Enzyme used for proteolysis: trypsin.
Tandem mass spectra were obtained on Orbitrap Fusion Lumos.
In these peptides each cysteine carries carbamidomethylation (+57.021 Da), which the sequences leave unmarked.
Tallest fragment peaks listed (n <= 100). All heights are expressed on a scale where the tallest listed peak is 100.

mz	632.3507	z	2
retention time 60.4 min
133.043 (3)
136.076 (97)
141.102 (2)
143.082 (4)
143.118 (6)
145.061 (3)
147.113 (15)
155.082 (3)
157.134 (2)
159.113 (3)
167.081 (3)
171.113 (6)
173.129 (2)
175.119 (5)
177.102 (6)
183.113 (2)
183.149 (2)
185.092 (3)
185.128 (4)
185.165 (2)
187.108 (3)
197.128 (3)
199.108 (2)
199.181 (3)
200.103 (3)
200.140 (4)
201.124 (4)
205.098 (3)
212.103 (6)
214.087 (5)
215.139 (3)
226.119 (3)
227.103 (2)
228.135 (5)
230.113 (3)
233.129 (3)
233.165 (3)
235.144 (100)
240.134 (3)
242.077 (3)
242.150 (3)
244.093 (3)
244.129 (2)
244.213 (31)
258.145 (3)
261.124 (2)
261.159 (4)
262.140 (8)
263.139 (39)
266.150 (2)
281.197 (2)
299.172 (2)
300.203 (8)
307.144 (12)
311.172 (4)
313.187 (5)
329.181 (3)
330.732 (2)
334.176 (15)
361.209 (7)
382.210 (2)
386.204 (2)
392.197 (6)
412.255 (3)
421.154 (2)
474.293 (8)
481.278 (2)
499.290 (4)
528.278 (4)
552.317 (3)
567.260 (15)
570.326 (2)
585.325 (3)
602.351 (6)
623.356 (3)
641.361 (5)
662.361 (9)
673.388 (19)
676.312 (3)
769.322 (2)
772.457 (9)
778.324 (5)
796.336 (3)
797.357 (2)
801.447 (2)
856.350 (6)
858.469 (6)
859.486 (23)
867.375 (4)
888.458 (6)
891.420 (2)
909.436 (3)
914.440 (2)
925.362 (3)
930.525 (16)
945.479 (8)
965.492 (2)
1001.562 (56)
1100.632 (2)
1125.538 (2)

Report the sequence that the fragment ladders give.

The precursor ion (m/z 632.3507, charge 2+) has a neutral mass of 1262.687 Da.

y ions read from the C-terminal end; the starting point is water plus a proton (19.018):
y1 147.113: +128.095 = K
y2 262.140: +115.027 = D
y3 361.209: +99.069 = V
y4 474.293: +113.084 = L/I
y5 602.351: +128.058 = Q
y6 673.388: +71.037 = A
y7 772.457: +99.069 = V
y8 859.486: +87.029 = S
y9 930.525: +71.039 = A
y10 1001.562: +71.037 = A
y11 1100.632: +99.070 = V
Gap between the last y ion and the whole peptide (MH+): 163.06 = Y

From the N-terminus, the b series, with one proton (1.007) as its origin:
b2 263.139: +262.132 = a gap that could be V + Y
b3 334.176: +71.037 = A

The peptide in the match is YVAASVAQLVDK, at 1262.687 Da by calculation. The mass differences alone cannot distinguish L from I.

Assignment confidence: near certain
Annotated peaks: {"235.144": "a2", "136.076": "immonium Y", "1001.562": "y10", "263.139": "b2", "859.486": "y8", "673.388": "y6", "930.525": "y9", "334.176": "b3", "147.113": "y1", "772.457": "y7", "474.293": "y4", "262.140": "y2", "361.209": "y3", "143.118": "VA-CO internal", "171.113": "VA internal", "602.351": "y5", "212.103": "AAS-H2O internal", "313.187": "AQL internal", "143.082": "AA internal", "242.150": "QL internal", "200.103": "AQ internal", "585.325": "y5-NH3", "412.255": "VAQL internal", "329.181": "VAAS internal", "258.145": "ASV internal", "187.108": "SV internal", "230.113": "AAS internal", "240.134": "ASV-H2O internal", "159.113": "SV-CO internal", "1100.632": "y11", "386.204": "SVAQ internal", "244.129": "y2-H2O", "299.172": "VAQ internal"}